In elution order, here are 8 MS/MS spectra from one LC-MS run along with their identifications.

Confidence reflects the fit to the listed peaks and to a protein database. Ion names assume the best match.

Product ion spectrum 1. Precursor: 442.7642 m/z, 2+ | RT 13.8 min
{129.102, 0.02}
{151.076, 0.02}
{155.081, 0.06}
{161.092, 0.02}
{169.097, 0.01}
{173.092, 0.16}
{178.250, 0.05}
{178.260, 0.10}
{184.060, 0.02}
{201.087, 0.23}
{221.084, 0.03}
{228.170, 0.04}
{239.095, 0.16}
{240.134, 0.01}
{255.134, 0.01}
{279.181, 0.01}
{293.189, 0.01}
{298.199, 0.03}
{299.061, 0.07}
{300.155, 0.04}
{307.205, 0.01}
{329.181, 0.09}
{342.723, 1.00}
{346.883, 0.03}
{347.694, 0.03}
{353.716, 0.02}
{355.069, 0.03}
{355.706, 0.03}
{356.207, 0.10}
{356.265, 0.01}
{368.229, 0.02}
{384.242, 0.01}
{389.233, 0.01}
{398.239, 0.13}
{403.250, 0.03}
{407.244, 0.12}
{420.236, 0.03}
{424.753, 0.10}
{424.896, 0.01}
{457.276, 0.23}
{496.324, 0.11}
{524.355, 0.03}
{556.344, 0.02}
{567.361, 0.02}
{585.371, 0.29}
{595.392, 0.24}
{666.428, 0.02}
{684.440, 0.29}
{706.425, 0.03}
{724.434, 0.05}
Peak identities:
161.092: y2
169.097: int. PA
173.092: a2
201.087: b2
228.170: int. VK
240.134: int. PAA
293.189: y6^2
300.155: b3
329.181: y4
342.723: y7^2
353.716: b7-18^2
356.265: int. VKK
368.229: int. KPAA
389.233: b8-18^2
398.239: b8^2
407.244: y8^2
457.276: y5
556.344: b5
585.371: y6
684.440: y7
706.425: b7-18
724.434: b7
Putative peptide: AEVKKPAAA
Estimated confidence: secure, 99%
Other contenders: none
Mods: none
Monoisotopic mass: 883.5127 Da
Matched intensity: 67%
Protein's organism: Homo sapiens
Precursor neutral mass: 883.514 Da
Stretches of unproven order: P6-A7

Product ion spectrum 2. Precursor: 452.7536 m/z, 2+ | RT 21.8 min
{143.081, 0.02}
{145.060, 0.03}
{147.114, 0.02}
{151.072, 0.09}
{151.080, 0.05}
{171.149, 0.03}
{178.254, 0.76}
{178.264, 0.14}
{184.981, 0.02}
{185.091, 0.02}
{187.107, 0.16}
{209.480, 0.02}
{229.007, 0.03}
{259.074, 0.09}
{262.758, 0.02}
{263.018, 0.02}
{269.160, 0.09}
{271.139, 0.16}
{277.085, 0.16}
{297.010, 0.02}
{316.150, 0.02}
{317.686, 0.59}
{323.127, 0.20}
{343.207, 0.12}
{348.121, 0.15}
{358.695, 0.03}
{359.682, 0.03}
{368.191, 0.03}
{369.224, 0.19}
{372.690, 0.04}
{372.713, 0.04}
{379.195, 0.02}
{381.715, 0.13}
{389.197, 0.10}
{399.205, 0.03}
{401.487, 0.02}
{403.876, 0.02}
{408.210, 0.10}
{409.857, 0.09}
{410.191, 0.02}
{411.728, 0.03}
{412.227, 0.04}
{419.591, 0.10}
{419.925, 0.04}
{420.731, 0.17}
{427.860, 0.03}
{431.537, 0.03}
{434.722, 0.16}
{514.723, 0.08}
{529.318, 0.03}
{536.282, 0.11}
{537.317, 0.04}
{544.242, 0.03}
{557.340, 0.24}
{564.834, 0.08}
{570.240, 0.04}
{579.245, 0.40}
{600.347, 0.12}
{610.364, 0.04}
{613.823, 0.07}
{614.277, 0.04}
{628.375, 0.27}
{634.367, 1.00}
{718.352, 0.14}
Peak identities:
143.081: b2
269.160: y5^2
271.139: b3
317.686: y6^2
368.191: b4
369.224: y3
381.715: y7^2
536.282: b6
537.317: y5
634.367: y6
Putative peptide: AAQPPAPPR
Estimated confidence: secure, 98%
Other contenders: none
Mods: none
Monoisotopic mass: 903.4926 Da
Matched intensity: 33%
Protein's organism: Homo sapiens
Precursor neutral mass: 903.493 Da
Stretches of unproven order: P5-A6, P7-R9

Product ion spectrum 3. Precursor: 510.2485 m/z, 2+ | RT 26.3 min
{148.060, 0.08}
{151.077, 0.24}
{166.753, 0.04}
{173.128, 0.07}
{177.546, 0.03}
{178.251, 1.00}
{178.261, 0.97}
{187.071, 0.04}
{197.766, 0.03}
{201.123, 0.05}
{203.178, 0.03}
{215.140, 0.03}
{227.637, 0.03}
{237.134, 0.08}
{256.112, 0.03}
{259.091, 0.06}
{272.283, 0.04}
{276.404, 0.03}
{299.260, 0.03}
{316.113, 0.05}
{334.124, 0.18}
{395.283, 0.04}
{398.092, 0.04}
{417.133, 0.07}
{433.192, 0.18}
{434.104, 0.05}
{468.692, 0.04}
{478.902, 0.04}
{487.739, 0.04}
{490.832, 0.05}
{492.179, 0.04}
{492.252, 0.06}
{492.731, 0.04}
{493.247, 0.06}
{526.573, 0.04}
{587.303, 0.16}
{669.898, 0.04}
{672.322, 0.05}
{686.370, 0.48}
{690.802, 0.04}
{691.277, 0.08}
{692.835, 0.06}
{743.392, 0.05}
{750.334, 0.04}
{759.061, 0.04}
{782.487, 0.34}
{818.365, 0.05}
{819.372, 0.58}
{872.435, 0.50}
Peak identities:
148.060: y1
173.128: a2
201.123: b2
259.091: y2-18
316.113: y3-18
334.124: y3
433.192: y4
587.303: b5
686.370: b6
691.277: y6
743.392: b7
819.372: y7
872.435: b8
Putative peptide: SLKEEVGEE
Estimated confidence: secure, 99%
Other contenders: none
Mods: none
Monoisotopic mass: 1018.4819 Da
Matched intensity: 39%
Protein's organism: Homo sapiens
Precursor neutral mass: 1018.482 Da
Stretches of unproven order: S1-L2

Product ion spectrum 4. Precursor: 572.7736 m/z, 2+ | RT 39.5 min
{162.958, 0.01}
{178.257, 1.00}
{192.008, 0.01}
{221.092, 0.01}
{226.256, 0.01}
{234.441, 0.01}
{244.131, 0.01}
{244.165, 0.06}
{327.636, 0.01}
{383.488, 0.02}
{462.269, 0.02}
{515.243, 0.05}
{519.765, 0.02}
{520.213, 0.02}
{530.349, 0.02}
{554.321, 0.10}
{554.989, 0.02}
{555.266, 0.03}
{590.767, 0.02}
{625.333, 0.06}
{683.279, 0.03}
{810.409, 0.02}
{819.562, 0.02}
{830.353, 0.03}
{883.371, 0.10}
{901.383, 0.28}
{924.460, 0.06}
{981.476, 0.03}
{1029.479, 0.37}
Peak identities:
221.092: b2
244.165: y2
462.269: y4
515.243: b10^2
520.213: b6
625.333: y5
683.279: b7
810.409: y7
830.353: b8
883.371: b9-18
901.383: b9
924.460: y9
981.476: y10
1029.479: b10
Putative peptide: YGGGGQYFAKP
Estimated confidence: secure, 99%
Other contenders: none
Mods: none
Monoisotopic mass: 1143.5349 Da
Matched intensity: 46%
Precursor neutral mass: 1143.533 Da
Stretches of unproven order: G5-Q6

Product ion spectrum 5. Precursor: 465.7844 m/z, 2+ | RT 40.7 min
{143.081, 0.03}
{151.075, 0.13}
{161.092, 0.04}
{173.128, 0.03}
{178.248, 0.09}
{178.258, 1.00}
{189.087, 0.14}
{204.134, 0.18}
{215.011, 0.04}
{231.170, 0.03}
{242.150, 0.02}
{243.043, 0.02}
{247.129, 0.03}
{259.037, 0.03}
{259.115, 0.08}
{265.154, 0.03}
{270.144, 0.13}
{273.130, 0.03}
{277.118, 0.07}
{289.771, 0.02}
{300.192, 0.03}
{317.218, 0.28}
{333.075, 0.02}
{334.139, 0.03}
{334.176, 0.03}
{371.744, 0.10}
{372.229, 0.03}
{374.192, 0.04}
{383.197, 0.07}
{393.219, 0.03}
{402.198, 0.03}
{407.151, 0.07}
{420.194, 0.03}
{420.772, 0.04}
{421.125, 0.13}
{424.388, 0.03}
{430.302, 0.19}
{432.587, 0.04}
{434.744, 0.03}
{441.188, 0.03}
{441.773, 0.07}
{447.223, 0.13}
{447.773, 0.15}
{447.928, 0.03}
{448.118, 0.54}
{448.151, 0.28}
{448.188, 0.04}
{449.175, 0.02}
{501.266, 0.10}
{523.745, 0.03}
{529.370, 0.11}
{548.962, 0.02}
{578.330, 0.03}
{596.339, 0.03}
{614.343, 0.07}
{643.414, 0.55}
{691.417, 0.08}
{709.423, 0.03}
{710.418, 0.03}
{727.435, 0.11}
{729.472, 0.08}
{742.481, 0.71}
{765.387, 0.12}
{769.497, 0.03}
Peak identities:
161.092: a2
189.087: b2
204.134: y2
270.144: b3-18
300.192: y3-17
317.218: y3
371.744: y7^2
402.198: b4
430.302: y4
501.266: b5
529.370: y5
596.339: b6-18
614.343: b6
643.414: y6
709.423: b7-18
727.435: b7
742.481: y7
Putative peptide: STVNVILGK
Estimated confidence: secure, 99%
Other contenders: none
Mods: none
Monoisotopic mass: 929.5546 Da
Matched intensity: 42%
Protein's organism: Homo sapiens
Precursor neutral mass: 929.554 Da
Stretches of unproven order: S1-T2, G8-K9

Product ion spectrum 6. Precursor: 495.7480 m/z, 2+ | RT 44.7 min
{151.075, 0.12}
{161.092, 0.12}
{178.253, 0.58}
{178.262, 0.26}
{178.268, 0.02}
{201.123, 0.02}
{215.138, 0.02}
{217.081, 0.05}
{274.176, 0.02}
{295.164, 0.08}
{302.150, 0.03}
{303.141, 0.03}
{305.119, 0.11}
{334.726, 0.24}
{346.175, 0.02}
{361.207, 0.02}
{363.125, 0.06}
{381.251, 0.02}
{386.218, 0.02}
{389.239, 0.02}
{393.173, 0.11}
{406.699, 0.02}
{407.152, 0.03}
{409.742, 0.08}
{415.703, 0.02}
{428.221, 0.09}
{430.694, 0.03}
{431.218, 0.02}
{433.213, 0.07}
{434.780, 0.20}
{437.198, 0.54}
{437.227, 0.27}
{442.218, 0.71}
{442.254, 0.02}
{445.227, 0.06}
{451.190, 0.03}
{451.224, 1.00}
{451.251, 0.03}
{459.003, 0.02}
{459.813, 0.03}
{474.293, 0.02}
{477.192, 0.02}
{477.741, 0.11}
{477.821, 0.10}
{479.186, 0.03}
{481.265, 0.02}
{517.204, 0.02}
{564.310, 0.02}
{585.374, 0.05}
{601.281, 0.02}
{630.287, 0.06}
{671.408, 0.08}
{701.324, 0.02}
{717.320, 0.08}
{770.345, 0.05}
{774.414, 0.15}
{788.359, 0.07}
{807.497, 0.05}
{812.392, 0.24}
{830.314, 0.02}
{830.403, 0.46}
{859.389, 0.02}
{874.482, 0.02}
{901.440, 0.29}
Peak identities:
161.092: y2
201.123: int. IS
217.081: b2
274.176: y3
361.207: y4
406.699: b7-18^2
415.703: b7^2
442.218: b8-18^2
451.224: b8^2
474.293: y5
517.204: b4
630.287: b5
717.320: b6
774.414: y7
812.392: b7-18
830.403: b7
901.440: b8
Putative peptide: SEYHISIAA
Estimated confidence: secure, 99%
Other contenders: none
Mods: none
Monoisotopic mass: 989.4818 Da
Matched intensity: 45%
Protein's organism: Homo sapiens
Precursor neutral mass: 989.481 Da
Stretches of unproven order: S1-E2, Y3-H4

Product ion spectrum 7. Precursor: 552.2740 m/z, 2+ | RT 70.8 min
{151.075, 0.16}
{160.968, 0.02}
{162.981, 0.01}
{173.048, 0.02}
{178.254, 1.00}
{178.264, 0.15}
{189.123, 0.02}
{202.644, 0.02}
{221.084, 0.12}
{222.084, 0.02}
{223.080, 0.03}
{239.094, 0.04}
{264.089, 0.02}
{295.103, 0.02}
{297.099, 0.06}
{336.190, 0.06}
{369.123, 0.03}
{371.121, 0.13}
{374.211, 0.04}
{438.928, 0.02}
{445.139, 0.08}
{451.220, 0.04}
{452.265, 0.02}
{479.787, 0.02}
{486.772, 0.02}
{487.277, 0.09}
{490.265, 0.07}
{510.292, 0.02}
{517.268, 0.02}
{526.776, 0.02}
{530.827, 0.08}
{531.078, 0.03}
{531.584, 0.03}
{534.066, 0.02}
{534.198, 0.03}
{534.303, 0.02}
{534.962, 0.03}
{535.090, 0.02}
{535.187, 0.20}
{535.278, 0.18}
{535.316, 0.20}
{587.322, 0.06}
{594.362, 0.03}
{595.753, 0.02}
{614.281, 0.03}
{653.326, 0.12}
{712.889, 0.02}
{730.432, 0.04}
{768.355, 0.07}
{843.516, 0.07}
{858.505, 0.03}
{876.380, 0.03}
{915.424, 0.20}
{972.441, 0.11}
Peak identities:
189.123: y2
336.190: y3
451.220: y4
490.265: b4
614.281: y5
653.326: b5
768.355: b6
876.380: y7
915.424: b7
972.441: b8
Putative peptide: KVFDYDFGL
Estimated confidence: secure, 99%
Other contenders: none
Mods: none
Monoisotopic mass: 1102.5335 Da
Matched intensity: 19%
Protein's organism: Homo sapiens
Precursor neutral mass: 1102.533 Da
Stretches of unproven order: K1-V2, F3-D4

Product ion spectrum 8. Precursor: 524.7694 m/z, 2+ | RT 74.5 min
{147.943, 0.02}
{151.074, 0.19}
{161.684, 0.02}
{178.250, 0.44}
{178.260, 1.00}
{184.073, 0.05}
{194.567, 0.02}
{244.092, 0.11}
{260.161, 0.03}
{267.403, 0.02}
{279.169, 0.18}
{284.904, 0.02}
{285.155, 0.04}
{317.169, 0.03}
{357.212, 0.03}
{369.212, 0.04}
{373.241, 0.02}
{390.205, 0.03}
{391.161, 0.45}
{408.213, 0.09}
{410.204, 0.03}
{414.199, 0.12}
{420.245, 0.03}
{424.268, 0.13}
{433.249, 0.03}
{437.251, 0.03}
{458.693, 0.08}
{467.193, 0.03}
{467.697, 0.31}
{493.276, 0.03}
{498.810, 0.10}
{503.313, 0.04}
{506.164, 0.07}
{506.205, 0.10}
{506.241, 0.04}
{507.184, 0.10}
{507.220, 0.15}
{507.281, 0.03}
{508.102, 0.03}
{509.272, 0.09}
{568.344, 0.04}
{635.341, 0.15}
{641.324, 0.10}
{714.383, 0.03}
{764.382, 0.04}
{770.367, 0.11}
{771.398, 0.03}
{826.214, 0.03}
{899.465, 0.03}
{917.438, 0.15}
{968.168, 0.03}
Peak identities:
279.169: y2
285.155: b3
390.205: y3-18
391.161: int. NEF
408.213: y3
414.199: b4
509.272: b5-18
635.341: y5
641.324: b6
764.382: y6
770.367: b7
917.438: b8
Putative peptide: GQVELNEFL
Estimated confidence: secure, 99%
Other contenders: none
Mods: none
Monoisotopic mass: 1047.5237 Da
Matched intensity: 30%
Protein's organism: Homo sapiens
Precursor neutral mass: 1047.524 Da
Stretches of unproven order: G1-V3, L5-N6

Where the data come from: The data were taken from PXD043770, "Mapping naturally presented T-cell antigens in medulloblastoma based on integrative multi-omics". The sample originates from Homo sapiens. Sample conditions: material: brain tumor tissue; clinical group: medulloblastoma; extract: HLA class I immunoprecipitation (W6/32). Enzyme: none (no digestion step). Run on Orbitrap Fusion Lumos, fragmented with CID.